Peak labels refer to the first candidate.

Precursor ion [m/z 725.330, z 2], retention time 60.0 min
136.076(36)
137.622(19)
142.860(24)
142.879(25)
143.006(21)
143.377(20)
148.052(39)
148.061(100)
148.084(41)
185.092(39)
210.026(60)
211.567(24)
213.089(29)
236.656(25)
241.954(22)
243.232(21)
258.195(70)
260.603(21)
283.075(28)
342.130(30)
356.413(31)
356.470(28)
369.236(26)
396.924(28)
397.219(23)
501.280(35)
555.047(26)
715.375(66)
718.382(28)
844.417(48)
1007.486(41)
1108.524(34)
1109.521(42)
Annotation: y5 501.280, y7 +VD 715.375, y8 +E 844.417, y9 +Y 1007.486, y10 +T 1108.524, b2 +DP 213.089, b3 +E 342.130, y4-NH3 397.219, a2 185.092, Imm-Y 136.076, y10 M+1 1109.521
Best hit: DPETYEVDSGTTK[Label:13C(6)15N(2)] (confidence 0.99)
PTMs: a heavy SILAC label on K13 | Elemental formula: C54[13C]6H92N12[15N]2O27 | Monoisotopic mass: 1448.6398 Da | Intensity explained: 37% | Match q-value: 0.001 | From protein: DNA-directed RNA polymerase I subunit RPA43 (POLR1F, Q3B726) | Position in protein: 234-246

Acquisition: Organism(s): Homo sapiens. Conditions of this sample: strain: HEK293T; material: cells; extract: FLAG pull-down of PP7-tagged RNA. Enzyme: trypsin. Spectra were recorded on Orbitrap Fusion using HCD fragmentation.